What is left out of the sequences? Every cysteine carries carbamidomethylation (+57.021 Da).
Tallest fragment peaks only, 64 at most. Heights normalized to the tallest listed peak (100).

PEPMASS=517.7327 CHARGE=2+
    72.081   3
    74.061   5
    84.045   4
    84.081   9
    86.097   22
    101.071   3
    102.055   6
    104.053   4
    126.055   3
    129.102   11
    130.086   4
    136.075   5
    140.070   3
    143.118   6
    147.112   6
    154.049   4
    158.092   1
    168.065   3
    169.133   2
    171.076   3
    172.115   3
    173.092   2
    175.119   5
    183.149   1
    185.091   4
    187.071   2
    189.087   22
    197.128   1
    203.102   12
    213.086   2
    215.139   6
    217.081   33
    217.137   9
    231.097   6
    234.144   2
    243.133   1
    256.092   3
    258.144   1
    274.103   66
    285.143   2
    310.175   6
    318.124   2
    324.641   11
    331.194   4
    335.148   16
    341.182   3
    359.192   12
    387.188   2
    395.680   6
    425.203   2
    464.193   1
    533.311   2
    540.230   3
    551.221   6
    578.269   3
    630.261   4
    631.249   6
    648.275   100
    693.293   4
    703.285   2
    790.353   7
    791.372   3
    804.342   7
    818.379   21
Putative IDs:
- SEGLPSECR: 0.99
Modifications: only the fixed ones | Error: +1.0 ppm | Cleavages seen: 7 of 8 | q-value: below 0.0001 | Neutral mass: 1033.451 Da | Order taken from the database: S1-E2
Fragment annotation:
    72.081   3 "?"
    74.061   5 "?"
    84.045   4 "imm E-H2O"
    84.081   9 "?"
    86.097   22 "imm L/I"
    101.071   3 "?"
    102.055   6 "imm E"
    104.053   4 "?"
    126.055   3 "?"
    129.102   11 "?"
    130.086   4 "?"
    136.075   5 "?"
    140.070   3 "?"
    143.118   6 "?"
    147.112   6 "?"
    154.049   4 "?"
    158.092   1 "y1-NH3"
    168.065   3 "?"
    169.133   2 "?"
    171.076   3 "?"
    172.115   3 "?"
    173.092   2 "?"
    175.119   5 "y1"
    183.149   1 "?"
    185.091   4 "internal PS"
    187.071   2 "internal EG"
    189.087   22 "a2"
    197.128   1 "?"
    203.102   12 "?"
    213.086   2 "?"
    215.139   6 "?"
    217.081   33 "b2"
    217.137   9 "?"
    231.097   6 "?"
    234.144   2 "?"
    243.133   1 "?"
    256.092   3 "b3-H2O"
    258.144   1 "?"
    274.103   66 "b3"
    285.143   2 "?"
    310.175   6 "?"
    318.124   2 "y2-NH3"
    324.641   11 "y5++"
    331.194   4 "?"
    335.148   16 "y2"
    341.182   3 "?"
    359.192   12 "a4"
    387.188   2 "b4"
    395.680   6 "?"
    425.203   2 "?"
    464.193   1 "y3"
    533.311   2 "?"
    540.230   3 "?"
    551.221   6 "y4"
    578.269   3 "?"
    630.261   4 "y5-H2O"
    631.249   6 "y5-NH3"
    648.275   100 "y5"
    693.293   4 "?"
    703.285   2 "?"
    790.353   7 "?"
    791.372   3 "?"
    804.342   7 "?"
    818.379   21 "y7"

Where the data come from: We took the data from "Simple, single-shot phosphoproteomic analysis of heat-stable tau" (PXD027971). The study's record names Macaca mulatta and Rattus norvegicus. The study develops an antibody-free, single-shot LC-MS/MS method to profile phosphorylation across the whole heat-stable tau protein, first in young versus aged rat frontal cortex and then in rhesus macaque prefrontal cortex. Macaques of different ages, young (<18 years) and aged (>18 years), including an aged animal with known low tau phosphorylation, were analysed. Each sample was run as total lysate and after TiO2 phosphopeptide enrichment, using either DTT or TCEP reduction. Proteins were cut into peptides with trypsin. The experiment used Q Exactive as its mass spectrometer.